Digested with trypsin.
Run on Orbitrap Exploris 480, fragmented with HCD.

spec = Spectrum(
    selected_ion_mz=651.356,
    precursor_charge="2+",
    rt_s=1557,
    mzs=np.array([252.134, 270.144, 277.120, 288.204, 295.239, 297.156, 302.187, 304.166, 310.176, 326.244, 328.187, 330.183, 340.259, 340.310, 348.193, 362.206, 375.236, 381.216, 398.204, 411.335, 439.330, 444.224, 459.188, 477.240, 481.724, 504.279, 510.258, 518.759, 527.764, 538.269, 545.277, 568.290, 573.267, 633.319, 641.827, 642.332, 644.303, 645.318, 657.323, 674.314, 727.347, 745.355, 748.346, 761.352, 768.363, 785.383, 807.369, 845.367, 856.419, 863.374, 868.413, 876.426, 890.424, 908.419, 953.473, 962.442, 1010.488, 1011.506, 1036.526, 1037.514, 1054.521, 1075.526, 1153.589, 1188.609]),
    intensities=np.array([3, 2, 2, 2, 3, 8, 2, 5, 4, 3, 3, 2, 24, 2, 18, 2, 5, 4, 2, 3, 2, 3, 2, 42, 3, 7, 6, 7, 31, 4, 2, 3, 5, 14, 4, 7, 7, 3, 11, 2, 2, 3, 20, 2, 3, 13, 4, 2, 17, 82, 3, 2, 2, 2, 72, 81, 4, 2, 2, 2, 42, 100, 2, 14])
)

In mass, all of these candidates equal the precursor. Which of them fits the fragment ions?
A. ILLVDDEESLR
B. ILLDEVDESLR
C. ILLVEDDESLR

Option A.

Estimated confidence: 0.90
Ion assignments: y9+ = 1075.526 | y7+ = 863.374 | y8+ = 962.442 | b3+ = 340.259 | y6+ = 748.346 | y5+ = 633.319 | y10+ = 1188.609 | y4+ = 504.279 | y3+ = 375.236 | y9++ = 538.269 | int. LVD = 328.187 | int. LLV = 326.244 | a4+ = 411.335 | y8++ = 481.724 | y7-H2O+ = 845.367 | y2+ = 288.204 | b4+ = 439.330